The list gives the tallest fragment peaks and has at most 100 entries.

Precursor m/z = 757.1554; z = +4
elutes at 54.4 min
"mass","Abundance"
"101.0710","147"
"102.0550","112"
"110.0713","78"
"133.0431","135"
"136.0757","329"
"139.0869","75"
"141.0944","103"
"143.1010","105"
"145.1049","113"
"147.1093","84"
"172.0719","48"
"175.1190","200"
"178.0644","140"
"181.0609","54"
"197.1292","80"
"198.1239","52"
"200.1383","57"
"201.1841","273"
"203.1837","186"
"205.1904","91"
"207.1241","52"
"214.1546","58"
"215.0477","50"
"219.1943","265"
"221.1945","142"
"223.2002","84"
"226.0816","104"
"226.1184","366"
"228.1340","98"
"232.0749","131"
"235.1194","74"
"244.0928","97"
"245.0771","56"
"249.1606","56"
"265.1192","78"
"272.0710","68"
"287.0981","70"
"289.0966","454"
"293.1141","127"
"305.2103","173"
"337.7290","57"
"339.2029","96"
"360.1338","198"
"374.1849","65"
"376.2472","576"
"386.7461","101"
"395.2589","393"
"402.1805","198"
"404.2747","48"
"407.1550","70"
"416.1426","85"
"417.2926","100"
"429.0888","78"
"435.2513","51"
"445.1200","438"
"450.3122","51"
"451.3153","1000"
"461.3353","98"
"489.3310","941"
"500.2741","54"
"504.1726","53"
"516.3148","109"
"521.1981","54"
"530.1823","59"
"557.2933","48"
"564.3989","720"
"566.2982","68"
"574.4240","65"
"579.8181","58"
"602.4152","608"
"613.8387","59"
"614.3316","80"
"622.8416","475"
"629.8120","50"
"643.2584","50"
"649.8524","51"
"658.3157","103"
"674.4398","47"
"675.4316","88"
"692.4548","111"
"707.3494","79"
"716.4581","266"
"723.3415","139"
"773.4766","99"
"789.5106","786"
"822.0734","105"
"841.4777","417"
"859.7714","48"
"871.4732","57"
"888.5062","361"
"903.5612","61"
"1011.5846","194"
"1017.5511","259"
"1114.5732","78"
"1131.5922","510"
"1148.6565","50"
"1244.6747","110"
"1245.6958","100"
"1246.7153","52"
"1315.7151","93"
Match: [iTRAQ8plex]-ALINGDENLAC[Carbamidomethyl]QIYENNPQLK[iTRAQ8plex]
Match confidence: good, 90%
Alternative assignments: none found
Elemental formula: C117[13C]14H213N35[15N]2O42S
Monoisotopic mass: 3024.5800 Da
Share of listed intensity explained: 66%
Bond coverage: 15 of 20
From protein: Ankyrin repeat and IBR domain-containing protein 1 (Ankib1, D4A731)
Position in protein: 11-31
Measured neutral mass: 3024.592 Da
Interpreted peaks: 101.0710 -> imm. Q, 102.0550 -> imm. E, 133.0431 -> imm. C(cam), 136.0757 -> imm. Y, 172.0719 -> internal NG, 198.1239 -> internal PQ-28, 200.1383 -> internal IN-28, 226.0816 -> internal EN-18, 226.1184 -> internal PQ, 228.1340 -> internal IN, 232.0749 -> internal AC[Carbamidomethyl], 244.0928 -> internal EN, 245.0771 -> internal DE, 265.1192 -> internal YE-28, 287.0981 -> internal NGD, 289.0966 -> internal C[Carbamidomethyl]Q, 293.1141 -> internal YE, 305.2103 -> cleaved tag, 339.2029 -> internal PQL, 360.1338 -> internal AC[Carbamidomethyl]Q, 376.2472 -> b1, 386.7461 -> y4-17^2+, 395.2589 -> y4^2+, 402.1805 -> internal C[Carbamidomethyl]QI, 407.1550 -> internal YEN, 416.1426 -> internal NGDE, 451.3153 -> y1, 461.3353 -> a2, 489.3310 -> b2, 521.1981 -> internal YENN, 564.3989 -> y2, 574.4240 -> a3, 602.4152 -> b3, 674.4398 -> y3-18, 675.4316 -> y3-17, 692.4548 -> y3, 716.4581 -> b4, 773.4766 -> b5, 789.5106 -> y4, 871.4732 -> b6-17, 888.5062 -> b6, 903.5612 -> y5, 1017.5511 -> b7, 1114.5732 -> b8-17, 1131.5922 -> b8, 1244.6747 -> b9, 1245.6958 -> b9 13C, 1246.7153 -> b9 13C2, 1315.7151 -> b10

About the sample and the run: The sample analysed here came from Rattus rattus. Proteolysis was carried out with trypsin. Mass spectrometer LTQ Orbitrap Velos, fragmentation HCD.